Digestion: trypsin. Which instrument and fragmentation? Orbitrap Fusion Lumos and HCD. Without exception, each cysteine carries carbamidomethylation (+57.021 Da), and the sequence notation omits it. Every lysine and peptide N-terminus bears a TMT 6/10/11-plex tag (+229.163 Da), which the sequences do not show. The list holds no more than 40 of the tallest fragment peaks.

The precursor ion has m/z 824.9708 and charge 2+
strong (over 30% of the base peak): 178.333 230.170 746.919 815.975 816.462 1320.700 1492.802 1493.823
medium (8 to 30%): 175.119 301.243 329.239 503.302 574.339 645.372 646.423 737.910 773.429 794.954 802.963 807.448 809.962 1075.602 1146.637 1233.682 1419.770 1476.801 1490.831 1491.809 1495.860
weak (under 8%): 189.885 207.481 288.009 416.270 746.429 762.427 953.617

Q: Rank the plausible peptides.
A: VSSAAQTEKGGR
P(correct): 99%
Other possibilities: none close

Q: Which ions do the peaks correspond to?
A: 175.119 [y1] | 646.423 [y4] | 1075.602 [y8] | 1146.637 [y9] | 1233.682 [y10] | 1320.700 [y11] | 329.239 [b1] | 416.270 [b2] | 503.302 [b3] | 574.339 [b4] | 645.372 [b5] | 773.429 [b6] | 737.910 [b11++] | 301.243 [a1] | 815.975 [precursor-H2O++] | 816.462 [precursor-NH3++] | 230.170 [whole tag]

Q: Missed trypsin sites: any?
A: 1 left uncut: after K9.

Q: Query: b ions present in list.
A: b1, b2, b3, b4, b5, b6 and b11.

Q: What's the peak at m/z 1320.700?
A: The peak at m/z 1320.700 comes from y11, that is, the last 11 residues (SSAAQTEKGGR), charge 1+.

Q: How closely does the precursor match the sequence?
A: Taking 824.9728 as the calculated m/z, the error equals -2.4 ppm.